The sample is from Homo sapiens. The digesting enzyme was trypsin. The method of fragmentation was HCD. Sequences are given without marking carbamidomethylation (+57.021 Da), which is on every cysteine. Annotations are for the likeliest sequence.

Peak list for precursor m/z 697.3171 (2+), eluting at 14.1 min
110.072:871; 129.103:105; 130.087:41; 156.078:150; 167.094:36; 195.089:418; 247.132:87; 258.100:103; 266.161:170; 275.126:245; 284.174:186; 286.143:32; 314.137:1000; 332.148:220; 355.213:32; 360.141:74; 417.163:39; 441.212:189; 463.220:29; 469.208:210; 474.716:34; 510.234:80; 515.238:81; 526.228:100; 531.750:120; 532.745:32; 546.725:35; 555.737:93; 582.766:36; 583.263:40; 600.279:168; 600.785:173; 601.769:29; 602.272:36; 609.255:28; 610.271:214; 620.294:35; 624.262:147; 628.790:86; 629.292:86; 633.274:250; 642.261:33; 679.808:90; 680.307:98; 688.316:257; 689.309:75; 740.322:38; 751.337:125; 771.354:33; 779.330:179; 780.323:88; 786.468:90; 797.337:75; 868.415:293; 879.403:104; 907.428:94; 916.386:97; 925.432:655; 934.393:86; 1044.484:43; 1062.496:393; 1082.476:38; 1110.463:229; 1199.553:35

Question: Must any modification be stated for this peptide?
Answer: No reportable modification.

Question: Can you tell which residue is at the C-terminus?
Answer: K, lysine.

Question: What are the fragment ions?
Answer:
110.072  Imm-H
129.103  y1-H2O
130.087  y1-NH3
167.094  a2
195.089  b2
247.132  HH-CO internal
266.161  y2-H2O
275.126  HH internal
284.174  y2
314.137  b3-H2O
332.148  b3
355.213  y3
441.212  a4
463.220  y9++
469.208  b4
515.238  y4
526.228  b5
531.750  y10++
546.725  b11-H2O++
555.737  b11++
600.279  y11++
600.785  y11++ isotope
624.262  b12++
628.790  y12++
629.292  y12++ isotope
680.307  b7
688.316  prec-H2O++
751.337  b8
771.354  y7
868.415  y8
879.403  b9
925.432  y9
1062.496  y10
1082.476  a11
1110.463  b11
1199.553  y11

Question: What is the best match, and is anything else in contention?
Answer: HGHHGPGAQCAHK
Reliability: strong
Close rivals: nothing close

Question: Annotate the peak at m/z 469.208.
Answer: m/z: 469.208 | Ion: b4 | Description: the first 4 residues (HGHH), charge 1+

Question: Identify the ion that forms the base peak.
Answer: The ion b3-H2O gives the peak at m/z 314.137; it corresponds to the first 3 residues (HGH), charge 1+ after loss of water.